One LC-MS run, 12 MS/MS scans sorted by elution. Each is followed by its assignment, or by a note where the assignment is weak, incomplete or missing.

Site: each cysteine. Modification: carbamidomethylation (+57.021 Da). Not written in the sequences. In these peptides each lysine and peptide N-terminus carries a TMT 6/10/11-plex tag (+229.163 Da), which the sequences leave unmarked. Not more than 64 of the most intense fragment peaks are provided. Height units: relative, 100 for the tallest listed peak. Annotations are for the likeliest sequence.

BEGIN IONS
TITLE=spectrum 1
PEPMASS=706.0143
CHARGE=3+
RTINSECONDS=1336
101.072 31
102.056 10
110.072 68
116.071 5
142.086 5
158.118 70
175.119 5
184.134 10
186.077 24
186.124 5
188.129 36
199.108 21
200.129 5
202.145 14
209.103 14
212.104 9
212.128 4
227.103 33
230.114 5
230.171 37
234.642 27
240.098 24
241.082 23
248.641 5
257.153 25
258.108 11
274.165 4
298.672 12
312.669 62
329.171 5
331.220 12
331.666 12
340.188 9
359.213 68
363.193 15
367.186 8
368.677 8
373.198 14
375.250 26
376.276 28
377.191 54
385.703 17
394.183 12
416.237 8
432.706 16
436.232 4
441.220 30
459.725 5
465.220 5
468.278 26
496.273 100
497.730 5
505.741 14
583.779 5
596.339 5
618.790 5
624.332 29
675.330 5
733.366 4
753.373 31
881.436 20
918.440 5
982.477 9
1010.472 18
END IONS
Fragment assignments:
b1 359.213
b2 496.273
b2^2 248.641
b3 624.332
b3^2 312.669
b4 753.373
b4^2 377.191
b5 881.436
b5^2 441.220
b6 1010.472
b6^2 505.741
b8^2 618.790
b9^2 675.330
b4-NH3^2 368.677
b5-NH3^2 432.706
a1 331.220
a2 468.278
a3 596.339
a6 982.477
internal-EP-CO 199.108
internal-AH 209.103
internal-EP 227.103
internal-QE-CO 230.114
internal-QE-H2O 240.098
internal-QE 258.108
internal-PEL 340.188
internal-HAAN 394.183
Q immonium 101.072
E immonium 102.056
H immonium 110.072
tag ion 230.171
Sequence: EHQEQEPELGGAHAANVA (about even, 60%); else other (about even, 40%)

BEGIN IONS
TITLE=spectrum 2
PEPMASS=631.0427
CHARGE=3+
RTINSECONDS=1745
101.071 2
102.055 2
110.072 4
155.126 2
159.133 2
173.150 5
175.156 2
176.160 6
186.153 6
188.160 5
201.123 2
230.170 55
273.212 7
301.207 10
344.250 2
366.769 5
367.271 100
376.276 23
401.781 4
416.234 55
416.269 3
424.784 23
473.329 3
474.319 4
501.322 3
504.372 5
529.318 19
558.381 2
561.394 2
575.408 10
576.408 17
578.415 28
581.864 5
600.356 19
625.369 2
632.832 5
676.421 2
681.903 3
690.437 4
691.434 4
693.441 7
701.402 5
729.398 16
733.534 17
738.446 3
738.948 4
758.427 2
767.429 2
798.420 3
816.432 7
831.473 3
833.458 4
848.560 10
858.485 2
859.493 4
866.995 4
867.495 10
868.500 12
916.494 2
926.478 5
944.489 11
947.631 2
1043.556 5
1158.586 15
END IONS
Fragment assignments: no assignments
Sequence: no reliable match

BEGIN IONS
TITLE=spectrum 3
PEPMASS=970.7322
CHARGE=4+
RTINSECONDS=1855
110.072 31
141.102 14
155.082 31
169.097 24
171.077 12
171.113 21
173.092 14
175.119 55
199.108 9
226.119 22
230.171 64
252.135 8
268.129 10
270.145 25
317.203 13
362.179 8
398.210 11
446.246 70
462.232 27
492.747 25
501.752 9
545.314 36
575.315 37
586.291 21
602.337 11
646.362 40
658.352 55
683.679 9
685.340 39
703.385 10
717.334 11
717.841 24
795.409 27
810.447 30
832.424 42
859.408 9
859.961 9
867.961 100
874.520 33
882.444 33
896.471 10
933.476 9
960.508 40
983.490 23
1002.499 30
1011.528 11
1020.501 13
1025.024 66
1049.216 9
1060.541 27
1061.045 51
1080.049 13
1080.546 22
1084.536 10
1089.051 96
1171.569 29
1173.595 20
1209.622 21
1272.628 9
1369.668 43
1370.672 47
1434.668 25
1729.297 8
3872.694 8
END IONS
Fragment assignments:
y1 175.119
y4 462.232
y5 575.315
y7 859.408
y13^2 717.334
b1 317.203
b2 446.246
b3 545.314
b4 646.362
b5 703.385
b6 832.424
b7 933.476
b8 1020.501
b11^2 810.447
b12^2 867.961
b13^2 896.471
b14^2 960.508
b15^2 1025.024
b16^2 1060.541
b17^2 1089.051
y6-CH4SO 658.352
y7-CH4SO 795.409
y8-CH4SO 882.444
y9-CH4SO 983.490
y10-CH4SO 1084.536
y11-CH4SO 1171.569
y13-CH4SO 1369.668
y13-CH4SO^2 685.340
b8-H2O 1002.499
b17-H2O^2 1080.049
b17-NH3^2 1080.546
internal-PA-CO 141.102
internal-GP 155.082
internal-PA 169.097
internal-TP-CO 171.113
internal-AT 173.092
internal-TP 199.108
internal-AGP 226.119
internal-PAT-H2O 252.135
internal-PAT 270.145
internal-EKN[Deamidated] 602.337
H immonium 110.072
tag ion 230.171
y13^2 13C 717.841
b16^2 13C 1061.045
y13-CH4SO 13C 1370.672
Sequence: SEVTGETSLEKN[Deamidated]GQEAGPATPTSTTSHM[Oxidation]LASER selected as M+1 (highly likely, 90%)
Order not fixed by the main ion series: L9-K11, P18-T20, P21-S26, H27-M28, A30-E32

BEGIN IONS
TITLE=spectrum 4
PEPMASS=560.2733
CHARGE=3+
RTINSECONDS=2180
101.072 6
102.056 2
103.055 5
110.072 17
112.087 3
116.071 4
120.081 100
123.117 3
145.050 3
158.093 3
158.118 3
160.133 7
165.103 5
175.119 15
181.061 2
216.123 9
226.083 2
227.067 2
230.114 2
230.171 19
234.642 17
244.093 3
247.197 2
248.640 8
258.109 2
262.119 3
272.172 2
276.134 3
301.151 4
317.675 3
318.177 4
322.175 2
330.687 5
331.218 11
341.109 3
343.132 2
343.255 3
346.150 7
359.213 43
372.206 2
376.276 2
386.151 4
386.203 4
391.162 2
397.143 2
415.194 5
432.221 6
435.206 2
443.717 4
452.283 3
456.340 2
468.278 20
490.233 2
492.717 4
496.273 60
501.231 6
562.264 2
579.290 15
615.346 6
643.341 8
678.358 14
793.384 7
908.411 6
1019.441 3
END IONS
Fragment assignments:
y1 175.119
y2 318.177
y3 432.221
y4 579.290
y5 678.358
y6 793.384
y7 908.411
b1 359.213
b2 496.273
b2^2 248.640
b3 643.341
b3^2 322.175
b4^2 386.203
b5^2 443.717
b6^2 501.231
y1-NH3 158.093
y2-NH3 301.151
y3-NH3 415.194
y4-NH3 562.264
y8-NH3 1019.441
b5-NH3^2 435.206
b6-NH3^2 492.717
a1 331.218
a2 468.278
a3 615.346
internal-NE[Methyl]-CO 230.114
internal-QD 244.093
internal-NE[Methyl] 258.109
internal-FN 262.119
internal-FQ 276.134
internal-FQD 391.162
Q immonium 101.072
E immonium 102.056
H immonium 110.072
R-NH3 immonium 112.087
F immonium 120.081
tag ion 230.171
Sequence: EHFQDDVFNE[Methyl]R (highly likely, 90%)
Protein: Nicotinamide phosphoribosyltransferase (Nampt, Q99KQ4); Protein's organism: Mus musculus; Order not fixed by the main ion series: none

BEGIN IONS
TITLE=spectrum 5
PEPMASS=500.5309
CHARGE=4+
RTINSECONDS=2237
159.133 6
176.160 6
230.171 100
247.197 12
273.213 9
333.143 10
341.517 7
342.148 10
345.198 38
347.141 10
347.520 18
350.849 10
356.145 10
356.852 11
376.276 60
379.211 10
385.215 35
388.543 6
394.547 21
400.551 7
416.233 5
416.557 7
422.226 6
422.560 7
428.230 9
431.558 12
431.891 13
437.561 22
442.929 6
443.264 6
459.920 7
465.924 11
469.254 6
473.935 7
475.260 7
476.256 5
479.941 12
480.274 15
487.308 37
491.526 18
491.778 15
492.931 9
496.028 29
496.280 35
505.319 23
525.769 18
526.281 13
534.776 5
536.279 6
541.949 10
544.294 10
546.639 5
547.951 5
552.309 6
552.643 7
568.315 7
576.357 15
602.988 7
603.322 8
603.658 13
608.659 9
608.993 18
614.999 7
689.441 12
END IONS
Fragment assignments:
y1 376.276
y2 505.319
y3 576.357
y4 689.441
y7^3 442.929
y10^3 552.309
b1 345.198
b2 416.233
b3 544.294
y2-H2O 487.308
y6-H2O^2 476.256
b3-H2O 526.281
precursor-H2O^4 496.028
precursor-NH3^4 496.280
tag ion 230.171
y7^3 13C 443.264
y10^3 13C 552.643
Sequence: DAQEKLELAEK and a calcium ion in place of two protons (+37.947 Da), position not fixed by the fragments (highly likely, 90%)

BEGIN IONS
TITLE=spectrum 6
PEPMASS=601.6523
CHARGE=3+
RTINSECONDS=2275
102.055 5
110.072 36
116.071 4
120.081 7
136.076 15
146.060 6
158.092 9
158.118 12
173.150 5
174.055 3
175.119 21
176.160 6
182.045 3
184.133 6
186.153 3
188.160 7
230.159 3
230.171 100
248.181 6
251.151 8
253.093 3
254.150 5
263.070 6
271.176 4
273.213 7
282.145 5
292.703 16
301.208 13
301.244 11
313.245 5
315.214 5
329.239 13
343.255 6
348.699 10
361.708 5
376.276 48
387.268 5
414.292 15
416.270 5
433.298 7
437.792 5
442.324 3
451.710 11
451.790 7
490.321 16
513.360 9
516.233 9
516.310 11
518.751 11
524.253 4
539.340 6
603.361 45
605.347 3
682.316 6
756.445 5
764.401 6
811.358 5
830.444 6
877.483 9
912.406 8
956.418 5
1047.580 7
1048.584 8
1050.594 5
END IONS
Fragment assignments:
y1 376.276
y2 539.340
y6^2 524.253
b1 301.208
b2 414.292
b3 513.360
b6 756.445
y5-NH3^2 451.710
a1 273.213
Y immonium 136.076
tag ion 230.171
Sequence: AIVAGDQNVEYK plus a calcium ion in place of two protons (+37.947 Da), site not determined (highly likely, 90%)
Protein: Four and a half LIM domains protein 1 (Fhl1, P97447); Protein's organism: Mus musculus

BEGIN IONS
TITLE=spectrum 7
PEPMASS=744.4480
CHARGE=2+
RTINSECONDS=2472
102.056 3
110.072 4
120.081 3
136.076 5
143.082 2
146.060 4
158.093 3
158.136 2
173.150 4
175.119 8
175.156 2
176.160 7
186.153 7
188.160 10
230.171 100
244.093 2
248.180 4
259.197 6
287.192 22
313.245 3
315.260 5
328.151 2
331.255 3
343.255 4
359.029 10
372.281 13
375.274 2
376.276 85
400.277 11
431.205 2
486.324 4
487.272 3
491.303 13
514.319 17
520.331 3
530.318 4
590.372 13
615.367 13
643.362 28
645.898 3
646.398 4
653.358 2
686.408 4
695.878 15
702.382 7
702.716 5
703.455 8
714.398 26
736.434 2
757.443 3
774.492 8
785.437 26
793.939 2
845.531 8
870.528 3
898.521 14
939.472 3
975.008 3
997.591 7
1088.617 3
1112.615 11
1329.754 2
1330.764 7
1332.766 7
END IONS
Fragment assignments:
y1 376.276
y2 491.303
y3 590.372
y4 703.455
y5 774.492
y6 845.531
y8 1088.617
b1 287.192
b2 400.277
b3 514.319
b4 643.362
b5 714.398
b6 785.437
b7 898.521
b8 997.591
b9 1112.615
a1 259.197
a2 372.281
a3 486.324
a4 615.367
a5 686.408
a6 757.443
a7 870.528
internal-AA 143.082
internal-NE 244.093
E immonium 102.056
tag ion 230.171
Sequence: GLNEAAIVN[Deamidated]K (almost certain, 99%)
Protein: Myomesin-1 (Myom1, Q62234); Protein's organism: Mus musculus; Order not fixed by the main ion series: none

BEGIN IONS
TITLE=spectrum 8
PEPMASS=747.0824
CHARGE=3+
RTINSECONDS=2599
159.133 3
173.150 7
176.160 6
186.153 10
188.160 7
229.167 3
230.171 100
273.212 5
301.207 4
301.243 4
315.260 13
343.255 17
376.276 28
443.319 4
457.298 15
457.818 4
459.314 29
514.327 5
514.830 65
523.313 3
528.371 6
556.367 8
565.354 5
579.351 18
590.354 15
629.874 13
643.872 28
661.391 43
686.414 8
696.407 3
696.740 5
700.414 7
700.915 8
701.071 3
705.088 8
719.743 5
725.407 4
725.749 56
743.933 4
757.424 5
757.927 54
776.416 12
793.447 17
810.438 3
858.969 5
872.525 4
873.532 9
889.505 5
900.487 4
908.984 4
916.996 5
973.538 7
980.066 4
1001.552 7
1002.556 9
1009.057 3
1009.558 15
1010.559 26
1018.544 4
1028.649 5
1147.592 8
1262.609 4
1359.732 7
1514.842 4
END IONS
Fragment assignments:
y1 376.276
y2 523.313
b1 343.255
b2 457.298
b3 556.367
b5 1028.649
b5^2 514.830
b6^2 579.351
b7^2 643.872
b8^2 700.414
b9 1514.842
b9^2 757.927
b10^2 793.447
b11^2 858.969
y2-CH4SO 459.314
y3-CH4SO 590.354
y4-CH4SO 661.391
y5-CH4SO 776.416
y6-CH4SO 889.505
y7-CH4SO 1018.544
y8-CH4SO 1147.592
y9-CH4SO 1262.609
a1 315.260
a3 528.371
precursor-CH4SO^3 725.749
tag ion 230.171
b8^2 13C 700.915
Sequence: LNVKN[Deamidated]EELDAMM[Oxidation]K (almost certain, 98%)
Order not fixed by the main ion series: K4-N5

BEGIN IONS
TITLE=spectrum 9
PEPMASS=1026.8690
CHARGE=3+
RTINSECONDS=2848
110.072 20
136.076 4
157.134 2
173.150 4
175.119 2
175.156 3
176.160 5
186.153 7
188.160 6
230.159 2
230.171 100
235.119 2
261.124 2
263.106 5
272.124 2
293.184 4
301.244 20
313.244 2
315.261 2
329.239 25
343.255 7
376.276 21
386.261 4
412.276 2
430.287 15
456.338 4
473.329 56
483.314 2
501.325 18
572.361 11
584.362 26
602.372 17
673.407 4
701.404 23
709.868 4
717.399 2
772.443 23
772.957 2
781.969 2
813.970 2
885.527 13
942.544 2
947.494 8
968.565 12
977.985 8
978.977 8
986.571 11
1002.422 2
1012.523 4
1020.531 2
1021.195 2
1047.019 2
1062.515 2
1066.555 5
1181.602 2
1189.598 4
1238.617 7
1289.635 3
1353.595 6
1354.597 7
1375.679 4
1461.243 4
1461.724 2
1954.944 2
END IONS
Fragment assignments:
y1 376.276
y2 473.329
y3 602.372
y4 717.399
y6 947.494
y7 1062.515
y10^2 709.868
y14^2 977.985
b1 329.239
b2 430.287
b3 501.325
b4 572.361
b5 701.404
b6 772.443
b7 885.527
b8 986.571
b20^2 1238.617
y3-H2O 584.362
b2-H2O 412.276
b3-H2O 483.314
b8-H2O 968.565
a1 301.244
a5 673.407
precursor-H2O^3 1020.531
internal-HP 235.119
internal-PY 261.124
internal-AAE 272.124
H immonium 110.072
Y immonium 136.076
tag ion 230.171
Sequence: VTAAEALTHPYFESLRDTEDEPK selected as M+1 (almost certain, 99%)
Protein: Mitogen-activated protein kinase 12 (Mapk12, O08911); Protein's organism: Mus musculus; Order not fixed by the main ion series: P10-E13, S14-R16, T18-E19

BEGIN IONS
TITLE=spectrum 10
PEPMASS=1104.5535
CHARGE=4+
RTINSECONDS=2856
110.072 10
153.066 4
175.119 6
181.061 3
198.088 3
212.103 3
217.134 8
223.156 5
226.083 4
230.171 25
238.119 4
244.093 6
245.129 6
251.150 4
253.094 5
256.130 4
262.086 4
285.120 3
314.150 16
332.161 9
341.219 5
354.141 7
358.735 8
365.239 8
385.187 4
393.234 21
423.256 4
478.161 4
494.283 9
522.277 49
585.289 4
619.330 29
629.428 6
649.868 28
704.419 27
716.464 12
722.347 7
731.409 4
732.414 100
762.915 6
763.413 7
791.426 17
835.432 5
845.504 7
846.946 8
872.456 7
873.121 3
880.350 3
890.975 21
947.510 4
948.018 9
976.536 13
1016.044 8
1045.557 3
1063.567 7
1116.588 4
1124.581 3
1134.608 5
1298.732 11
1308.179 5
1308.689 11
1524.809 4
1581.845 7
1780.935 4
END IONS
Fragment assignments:
y1 175.119
y3 629.428
y4 716.464
y4^2 358.735
y5 845.504
y5^2 423.256
y9 1298.732
y9^2 649.868
y11^2 762.915
y12 1581.845
y12^2 791.426
y14 1780.935
y14^2 890.975
y15^2 947.510
y16^2 1016.044
y22^2 1308.179
y22^3 872.456
b1 393.234
b2 522.277
b3 619.330
b4 732.414
b6 976.536
b7 1063.567
b8 1134.608
y13-NH3^2 846.946
b7-H2O 1045.557
b8-H2O 1116.588
a1 365.239
a2 494.283
a4 704.419
internal-PN 212.103
internal-PF-CO 217.134
internal-HI-CO 223.156
internal-NE-H2O 226.083
internal-PTG-H2O 238.119
internal-NE 244.093
internal-PF 245.129
internal-HI 251.150
internal-DH 253.094
internal-PTG 256.130
internal-M[Oxidation]N 262.086
internal-PFS-H2O 314.150
internal-PFS 332.161
internal-TDH 354.141
internal-SM[Oxidation]NE 478.161
internal-PTGITD 585.289
H immonium 110.072
tag ion 230.171
y11^2 13C 763.413
y15^2 13C 948.018
y22^2 13C 1308.689
Sequence: YEPIPFSASM[Oxidation]NESTPTGITDHIAQGPEPNLEESPKR selected as M+1 (about even, 50%); else YEPIPFSASM[Oxidation]N[Deamidated]ESTPTGITDHIAQGPEPNLEESPKR (about even, 45%)
Protein: OCIA domain-containing protein 1 (Ociad1, Q9CRD0); Protein's organism: Mus musculus

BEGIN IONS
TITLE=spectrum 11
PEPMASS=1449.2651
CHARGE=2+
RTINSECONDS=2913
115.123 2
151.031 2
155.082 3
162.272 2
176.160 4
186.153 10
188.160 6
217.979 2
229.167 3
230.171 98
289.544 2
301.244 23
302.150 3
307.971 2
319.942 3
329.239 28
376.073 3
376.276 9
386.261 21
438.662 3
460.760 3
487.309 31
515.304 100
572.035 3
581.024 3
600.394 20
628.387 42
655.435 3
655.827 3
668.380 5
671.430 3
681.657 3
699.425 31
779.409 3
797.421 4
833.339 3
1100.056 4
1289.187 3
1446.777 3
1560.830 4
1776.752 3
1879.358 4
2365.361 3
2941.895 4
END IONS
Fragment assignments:
y1 376.276
y3 668.380
y4 797.421
y7 1446.777
b1 329.239
b2 386.261
b3 515.304
b4 628.387
b5 699.425
y4-H2O 779.409
a1 301.244
a3 487.309
a4 600.394
a5 671.430
internal-PG 155.082
internal-PGF 302.150
tag ion 230.171
Sequence: VGEIAPGFAYSEYEKEYEK selected as M+1 (almost certain, 99%)
Protein: Titin (Ttn, A2ASS6); Protein's organism: Mus musculus; Order not fixed by the main ion series: P6-E12, Y13-K15, Y17-E18

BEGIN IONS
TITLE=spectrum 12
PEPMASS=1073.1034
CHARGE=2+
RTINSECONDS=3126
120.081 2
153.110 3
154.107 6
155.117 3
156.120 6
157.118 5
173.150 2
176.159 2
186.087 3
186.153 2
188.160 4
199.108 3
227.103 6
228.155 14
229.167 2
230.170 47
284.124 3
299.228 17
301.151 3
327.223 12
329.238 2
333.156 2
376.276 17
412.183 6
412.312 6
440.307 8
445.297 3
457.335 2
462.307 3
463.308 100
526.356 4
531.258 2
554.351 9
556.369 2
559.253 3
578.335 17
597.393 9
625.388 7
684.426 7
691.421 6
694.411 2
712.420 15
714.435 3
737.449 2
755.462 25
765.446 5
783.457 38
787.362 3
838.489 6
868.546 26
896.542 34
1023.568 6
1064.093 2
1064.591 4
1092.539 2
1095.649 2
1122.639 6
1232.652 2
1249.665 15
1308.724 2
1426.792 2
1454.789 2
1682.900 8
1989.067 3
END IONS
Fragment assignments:
y1 376.276
y2 463.308
y3 578.335
y4 691.421
b1 329.238
b3 556.369
b5 714.435
b12 1454.789
b14 1682.900
y2-H2O 445.297
a12 1426.792
precursor-H2O^2 1064.093
precursor-NH3^2 1064.591
tag ion 230.170
Sequence: VLNASAIPE[Dehydrated]GQYIDSK (less likely, 35%); else other (more likely than not, 65%)

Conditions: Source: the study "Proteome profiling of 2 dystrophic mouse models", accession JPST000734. Sample origin: Mus musculus. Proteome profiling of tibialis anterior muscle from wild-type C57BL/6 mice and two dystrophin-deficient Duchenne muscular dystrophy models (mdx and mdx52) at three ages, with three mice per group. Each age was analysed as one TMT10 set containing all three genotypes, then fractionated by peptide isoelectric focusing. The proteins were cleaved with trypsin. Data were collected with HCD fragmentation on Q Exactive.